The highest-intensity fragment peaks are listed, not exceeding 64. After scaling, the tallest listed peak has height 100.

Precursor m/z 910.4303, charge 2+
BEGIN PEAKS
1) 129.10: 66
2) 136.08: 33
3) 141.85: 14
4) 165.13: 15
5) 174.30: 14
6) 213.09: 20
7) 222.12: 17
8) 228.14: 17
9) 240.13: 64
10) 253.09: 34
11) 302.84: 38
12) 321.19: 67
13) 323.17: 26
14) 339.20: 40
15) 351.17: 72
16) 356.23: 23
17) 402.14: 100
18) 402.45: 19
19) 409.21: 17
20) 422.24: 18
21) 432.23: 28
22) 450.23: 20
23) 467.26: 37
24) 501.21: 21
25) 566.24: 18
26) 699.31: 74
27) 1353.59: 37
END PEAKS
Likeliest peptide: [-17.0265]-QKVQPDLEAEPTVHDM 0.90
Modifications: cyclisation to pyroglutamate on the N-terminus
Calculated monoisotopic mass: 1818.8458 Da
Precursor error: +0.1 ppm
Intensity explained: 60%
Bond coverage: 6 of 15
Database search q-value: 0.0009
From protein: Uncharacterized protein (AFUB_078220, B0Y8Q9)
Neutral mass: 1818.846 Da
Identified fragments:
y3	402.14
y4	501.21
y6	699.31
y12	1353.59
b2	240.13
b3	339.20
b4	467.26
b2-18	222.12
b3-18	321.19
b4-17	450.23
int PD	213.09
int VQ	228.14
int HD	253.09
int KVQ	356.23

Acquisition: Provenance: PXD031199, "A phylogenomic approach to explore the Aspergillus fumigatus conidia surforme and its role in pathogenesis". Sample conditions: material: conidial surface peptides (trypsin shaving); medium: potato dextrose agar. Digest: trypsin. For these measurements the instrument was Q Exactive HF.